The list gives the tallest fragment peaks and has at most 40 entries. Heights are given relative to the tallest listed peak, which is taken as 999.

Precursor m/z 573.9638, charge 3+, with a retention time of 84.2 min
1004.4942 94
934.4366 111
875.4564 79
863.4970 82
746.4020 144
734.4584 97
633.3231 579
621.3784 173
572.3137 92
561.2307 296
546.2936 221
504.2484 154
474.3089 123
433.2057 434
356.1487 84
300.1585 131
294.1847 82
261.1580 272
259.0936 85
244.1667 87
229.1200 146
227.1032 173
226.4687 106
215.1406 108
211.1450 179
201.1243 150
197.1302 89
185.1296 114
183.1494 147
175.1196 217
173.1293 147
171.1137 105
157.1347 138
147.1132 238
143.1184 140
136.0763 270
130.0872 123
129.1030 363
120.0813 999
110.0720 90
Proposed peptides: {"LGFADLVEEISLGDGGK": "99%"}
Modified residues: none | Formula: C76H122N18O27 | Calculated mass: 1718.8727 Da | Matched intensity: 62% | Cleavages seen: 10 of 16 | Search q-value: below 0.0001 | Neutral mass: 1718.870 Da | Order taken from the database: L1-G2, F3-D5, L6-V7, G13-D14
Fragment ions: y1 147.1132 | y3 261.1580 | y5 433.2057 | y6 546.2936 | y7 633.3231 | y8 746.4020 | y9 875.4564 | y10 1004.4942 | b2 171.1137 | b5 504.2484 | y1-H2O 129.1030 | y1-NH3 130.0872 | a2 143.1184 | IS-CO internal 173.1293 | IS internal 201.1243 | DL internal 229.1200 | EE internal 259.0936 | ADL internal 300.1585 | F immonium 120.0813

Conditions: Peptides were generated by digestion with trypsin. MS2 fragmentation method: HCD.